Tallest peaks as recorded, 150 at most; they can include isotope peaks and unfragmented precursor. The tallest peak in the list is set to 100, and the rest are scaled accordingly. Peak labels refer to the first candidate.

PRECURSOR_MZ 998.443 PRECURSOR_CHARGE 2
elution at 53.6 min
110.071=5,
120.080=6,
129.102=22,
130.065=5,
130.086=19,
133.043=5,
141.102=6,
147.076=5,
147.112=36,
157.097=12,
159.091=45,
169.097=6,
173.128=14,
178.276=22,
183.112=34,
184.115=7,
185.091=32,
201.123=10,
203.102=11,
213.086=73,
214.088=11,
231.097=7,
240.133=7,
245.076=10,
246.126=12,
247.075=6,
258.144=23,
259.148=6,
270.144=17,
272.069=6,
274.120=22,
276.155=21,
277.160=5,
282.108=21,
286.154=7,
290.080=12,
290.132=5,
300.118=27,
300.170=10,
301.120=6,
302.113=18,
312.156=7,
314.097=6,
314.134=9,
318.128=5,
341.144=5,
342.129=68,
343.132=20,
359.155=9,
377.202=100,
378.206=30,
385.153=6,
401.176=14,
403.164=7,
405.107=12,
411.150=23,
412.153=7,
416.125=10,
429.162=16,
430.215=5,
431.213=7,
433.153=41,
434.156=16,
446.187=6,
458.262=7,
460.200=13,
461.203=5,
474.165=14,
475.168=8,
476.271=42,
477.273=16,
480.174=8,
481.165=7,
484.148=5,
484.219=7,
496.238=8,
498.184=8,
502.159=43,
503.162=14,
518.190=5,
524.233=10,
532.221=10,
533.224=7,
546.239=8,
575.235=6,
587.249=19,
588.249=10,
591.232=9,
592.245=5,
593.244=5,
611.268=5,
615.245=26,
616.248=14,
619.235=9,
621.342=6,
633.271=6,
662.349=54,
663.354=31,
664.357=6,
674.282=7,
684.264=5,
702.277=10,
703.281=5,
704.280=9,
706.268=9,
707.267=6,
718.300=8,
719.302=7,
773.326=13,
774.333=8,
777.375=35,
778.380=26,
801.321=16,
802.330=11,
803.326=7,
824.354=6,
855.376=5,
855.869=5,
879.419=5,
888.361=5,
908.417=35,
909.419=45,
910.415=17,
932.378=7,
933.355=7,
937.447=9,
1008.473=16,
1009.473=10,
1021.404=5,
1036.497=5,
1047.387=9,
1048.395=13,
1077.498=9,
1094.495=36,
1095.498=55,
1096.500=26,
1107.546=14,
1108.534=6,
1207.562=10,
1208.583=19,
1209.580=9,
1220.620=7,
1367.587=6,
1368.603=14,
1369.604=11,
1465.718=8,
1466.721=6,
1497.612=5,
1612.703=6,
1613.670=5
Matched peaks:
  147.112 y1 +K
  276.155 y2 +E
  377.202 y3 +T
  476.271 y4 +V
  662.349 y5 +W
  777.375 y6 +D
  908.417 y7 +M
  1094.495 y8 +W
  201.123 b2 +IS
  129.102 y1-H2O
  130.086 y1-NH3
  258.144 y2-H2O
  458.262 y4-H2O
  183.112 b2-H2O
  270.144 b3-H2O
  611.268 b6-H2O
  173.128 a2
  282.108 int(SPD-H2O)
  300.118 int(SPD)
  342.129 int(PDE)
  385.153 int(EC[+57.0215]L-H2O)
  403.164 int(EC[+57.0215]L)
  405.107 int(DEC[+57.0215])
  429.162 int(SPDE)
  431.213 int(LWM)
  433.153 int(WMD)
  460.200 int(C[+57.0215]LW)
  502.159 int(PDEC[+57.0215])
  518.190 int(DEC[+57.0215]L)
  532.221 int(MDWV)
  546.239 int(LWMD)
  615.245 int(PDEC[+57.0215]L)
  619.235 int(WMDW)
  801.321 int(PDEC[+57.0215]LW)
  133.043 Imm-C(cam)
  159.091 Imm-W
  184.115 b2-H2O iso1
  259.148 y2-H2O iso1
  277.160 y2 iso1
  301.120 int(SPD) iso1
  343.132 int(PDE) iso1
  378.206 y3 iso1
  434.156 int(WMD) iso1
  461.203 int(C[+57.0215]LW) iso1
  477.273 y4 iso1
  503.162 int(PDEC[+57.0215]) iso1
  533.224 int(MDWV) iso1
  616.248 int(PDEC[+57.0215]L) iso1
  663.354 y5 iso1
  664.357 y5 iso2
  778.380 y6 iso1
  802.330 int(PDEC[+57.0215]LW) iso1
  803.326 int(PDEC[+57.0215]LW) iso2
Call: ISSPDEC[+57.0215]LWMDWVTEK (near certain, 99%)
Elemental formula: C88H130N20O29S2
Share of listed intensity explained: 52%
From protein: Metalloproteinase inhibitor 2 (TIMP2, P16035)
Position in protein: 166-181
Neutral mass: 1994.871 Da
Stretches of unproven order: I1-S2, S3-L8

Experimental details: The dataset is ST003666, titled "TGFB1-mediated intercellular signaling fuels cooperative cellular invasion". Origin (species): Homo sapiens. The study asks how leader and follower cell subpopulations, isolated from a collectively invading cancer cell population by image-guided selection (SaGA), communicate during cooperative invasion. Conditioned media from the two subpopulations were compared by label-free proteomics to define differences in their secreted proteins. Cleaved with trypsin. Tandem mass spectra were obtained on Thermo Orbitrap Fusion Lumos Tribrid by means of HCD fragmentation.